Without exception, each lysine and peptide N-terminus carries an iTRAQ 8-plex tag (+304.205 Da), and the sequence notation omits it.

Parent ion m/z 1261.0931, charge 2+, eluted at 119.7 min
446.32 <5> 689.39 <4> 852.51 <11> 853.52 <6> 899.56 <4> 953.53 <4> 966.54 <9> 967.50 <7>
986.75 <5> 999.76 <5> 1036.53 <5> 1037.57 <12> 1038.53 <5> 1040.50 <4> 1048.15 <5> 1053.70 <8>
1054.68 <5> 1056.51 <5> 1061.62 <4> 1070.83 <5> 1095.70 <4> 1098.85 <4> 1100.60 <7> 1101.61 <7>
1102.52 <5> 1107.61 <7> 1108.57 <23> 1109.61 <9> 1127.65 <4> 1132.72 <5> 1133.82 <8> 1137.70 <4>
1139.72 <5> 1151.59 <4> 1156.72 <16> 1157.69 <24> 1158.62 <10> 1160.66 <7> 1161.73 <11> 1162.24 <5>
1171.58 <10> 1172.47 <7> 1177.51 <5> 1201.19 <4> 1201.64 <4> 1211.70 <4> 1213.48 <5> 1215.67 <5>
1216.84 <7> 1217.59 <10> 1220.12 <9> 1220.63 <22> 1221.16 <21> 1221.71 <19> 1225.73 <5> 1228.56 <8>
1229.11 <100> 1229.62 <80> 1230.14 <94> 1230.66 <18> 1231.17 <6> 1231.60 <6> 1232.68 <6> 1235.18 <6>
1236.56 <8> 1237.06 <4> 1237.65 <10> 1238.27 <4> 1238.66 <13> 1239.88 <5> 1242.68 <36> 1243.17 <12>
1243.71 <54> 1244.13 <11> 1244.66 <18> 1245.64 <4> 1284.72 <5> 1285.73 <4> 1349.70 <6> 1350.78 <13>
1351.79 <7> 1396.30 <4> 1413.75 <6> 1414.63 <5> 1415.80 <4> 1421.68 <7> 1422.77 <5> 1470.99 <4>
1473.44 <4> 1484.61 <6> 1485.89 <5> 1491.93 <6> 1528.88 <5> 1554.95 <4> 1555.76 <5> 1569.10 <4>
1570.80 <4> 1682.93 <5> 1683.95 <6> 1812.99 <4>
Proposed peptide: EM[Oxidation]EENFALEAANYQDTIGR (90%)
Calculated mass: 2520.1745 Da
Precursor error: -1.1 ppm
Bond coverage: 11 of 18
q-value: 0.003
Source protein: Vimentin (Vim, P31000)
Location: 346-364
Protein's organism: Rattus norvegicus
Ions assigned: 446.32 is y4 | 689.39 is y6 | 852.51 is y7 | 966.54 is y8 | 1037.57 is y9 | 1108.57 is y10 | 1237.65 is y11 | 1350.78 is y12 | 1421.68 is y13 | 1682.93 is y15 | 953.53 is b5 | 1100.60 is b6 | 1171.58 is b7 | 1284.72 is b8 | 1413.75 is b9 | 1555.76 is b11 | 1220.63 is y11-NH3 | 853.52 is y7 iso1 | 967.50 is y8 iso1 | 1038.53 is y9 iso1 | 1109.61 is y10 iso1 | 1172.47 is b7 iso1 | 1285.73 is b8 iso1 | 1351.79 is y12 iso1 | 1414.63 is b9 iso1 | 1422.77 is y13 iso1

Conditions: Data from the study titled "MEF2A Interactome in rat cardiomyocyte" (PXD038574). This one is from Rattus norvegicus. Affinity purification of Flag-tagged MEF2A from primary neonatal rat cardiomyocytes was used to define the MEF2A interactome. Experimental condition: strain: Sprague Dawley; material: primary neonatal cardiomyocytes; treatment: anti-Flag immunoprecipitation; medium: DMEM/F12 with 10% fetal bovine serum; mixed conditions: 3 Flag-MEF2A transfected and 3 non-transfected control IPs. enzyme=trypsin. MS/MS on Orbitrap Fusion, fragmentation by CID. Expect fragment mass errors of up to 0.5 m/z.